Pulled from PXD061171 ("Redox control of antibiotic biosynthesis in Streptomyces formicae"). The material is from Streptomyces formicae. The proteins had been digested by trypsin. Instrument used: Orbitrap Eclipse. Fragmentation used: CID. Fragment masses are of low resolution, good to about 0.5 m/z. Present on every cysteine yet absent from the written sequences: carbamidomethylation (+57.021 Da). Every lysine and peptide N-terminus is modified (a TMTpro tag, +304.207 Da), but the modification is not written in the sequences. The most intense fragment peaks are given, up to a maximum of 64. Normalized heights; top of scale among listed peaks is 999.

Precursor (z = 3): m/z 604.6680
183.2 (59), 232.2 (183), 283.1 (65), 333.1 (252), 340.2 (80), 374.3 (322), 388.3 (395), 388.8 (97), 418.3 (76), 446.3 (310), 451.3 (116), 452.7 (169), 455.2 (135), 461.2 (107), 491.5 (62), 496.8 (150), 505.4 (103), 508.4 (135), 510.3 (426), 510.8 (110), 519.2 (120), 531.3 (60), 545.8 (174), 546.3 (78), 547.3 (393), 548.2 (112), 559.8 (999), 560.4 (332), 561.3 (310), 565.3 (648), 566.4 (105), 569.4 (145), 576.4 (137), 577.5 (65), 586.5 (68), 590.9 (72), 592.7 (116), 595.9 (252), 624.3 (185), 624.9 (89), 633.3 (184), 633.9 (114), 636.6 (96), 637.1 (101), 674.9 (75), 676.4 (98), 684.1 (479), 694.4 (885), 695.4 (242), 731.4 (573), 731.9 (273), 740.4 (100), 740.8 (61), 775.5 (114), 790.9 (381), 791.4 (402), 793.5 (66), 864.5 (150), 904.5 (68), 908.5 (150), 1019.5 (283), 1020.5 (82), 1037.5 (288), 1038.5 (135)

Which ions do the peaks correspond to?
232.2  y2 +GR
333.1  y3 +T
446.3  y4 +I
547.3  y5 +T
694.4  y6 +F
793.5  y7 +V
908.5  y8 +D
455.2  y8++
1037.5  y9 +E
519.2  y9++
418.3  b1 +L
565.3  b2 +M(+15.99)
283.1  b2++
775.5  b4 +PI
904.5  b5 +E
1019.5  b6 +D
510.3  b6++
559.8  b7++ +V
633.3  b8++ +F
684.1  b9++ +T
740.4  b10++ +I
790.9  b11++ +T
676.4  y6-H2O
674.9  b9-H2O++
731.4  b10-H2O++
388.3  b4++ or y7-H2O++
624.3  y11++ or b8-H2O++
548.2  y5 isotope
566.4  b2 isotope
695.4  y6 isotope
1020.5  b6 isotope
1038.5  y9 isotope

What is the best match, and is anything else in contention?
LM(+15.99)PIEDVFTITGR, probability 0.99

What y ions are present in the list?
y2, y3, y4, y5, y6, y7, y8 and y9.

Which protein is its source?
Elongation factor Tu (tuf, A0A291QDM5), residues 214 to 226.

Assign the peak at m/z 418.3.
The peak at m/z 418.3 is b1: the first residue (L), charge 1+.

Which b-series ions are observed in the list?
b1, b2, b4, b5, b6, b7, b8, b9, b10 and b11.